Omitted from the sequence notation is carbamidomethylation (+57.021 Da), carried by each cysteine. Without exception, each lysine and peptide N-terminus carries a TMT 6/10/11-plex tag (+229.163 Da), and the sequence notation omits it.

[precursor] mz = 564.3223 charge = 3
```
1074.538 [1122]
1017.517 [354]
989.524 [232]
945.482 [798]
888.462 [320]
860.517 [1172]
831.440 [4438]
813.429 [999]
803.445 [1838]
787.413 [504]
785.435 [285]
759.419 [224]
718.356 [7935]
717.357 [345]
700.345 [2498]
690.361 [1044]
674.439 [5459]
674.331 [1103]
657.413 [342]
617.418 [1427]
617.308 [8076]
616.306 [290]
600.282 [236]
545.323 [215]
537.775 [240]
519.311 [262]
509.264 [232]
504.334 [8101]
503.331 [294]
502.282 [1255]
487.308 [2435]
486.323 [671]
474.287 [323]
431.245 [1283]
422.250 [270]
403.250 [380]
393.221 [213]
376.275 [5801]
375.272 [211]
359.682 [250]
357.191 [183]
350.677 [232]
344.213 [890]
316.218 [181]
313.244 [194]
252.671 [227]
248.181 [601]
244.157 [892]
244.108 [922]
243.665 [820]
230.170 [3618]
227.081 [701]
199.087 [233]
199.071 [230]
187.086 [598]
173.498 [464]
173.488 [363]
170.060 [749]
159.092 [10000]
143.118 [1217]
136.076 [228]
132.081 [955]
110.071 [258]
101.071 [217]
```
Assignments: 101.07 -> imm Q; 159.09 -> imm W; 230.17 -> tag ion; 244.11 -> int WG; 244.16 -> y2-NH3++; 252.67 -> y2++; 316.22 -> a1+; 344.21 -> b1+; 357.19 -> int LWG; 376.28 -> y1+; 403.25 -> a2+; 422.25 -> y5-NH3++; 431.25 -> b2+; 474.29 -> a3+; 486.32 -> y2-H2O+; 487.31 -> y6++; 502.28 -> b3+; 504.33 -> y2+; 600.28 -> b4-NH3+; 617.31 -> b4+; 617.42 -> y3+; 657.41 -> y4-NH3+; 674.44 -> y4+; 690.36 -> a5+; 700.35 -> b5-H2O+; 718.36 -> b5+; 803.45 -> a6+; 813.43 -> b6-H2O+; 831.44 -> b6+; 860.52 -> y5+; 989.52 -> a7+; 1017.52 -> b7+; 1074.54 -> b8+
Best hit: NSADTLWGIQK (confidence 99%)
Modified residues: only the fixed ones; Calculated monoisotopic mass: 1689.9456 Da; Error: -0.3 ppm; Matched intensity: 85%; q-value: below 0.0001; Measured neutral mass: 1689.945 Da

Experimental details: The sample under study is from Sus scrofa domesticus. Sample conditions: strain: Large White; material: myocardial tissue. Peptides were produced with trypsin as the protease. Peptides were fragmented with HCD and the spectra were recorded on Orbitrap Fusion.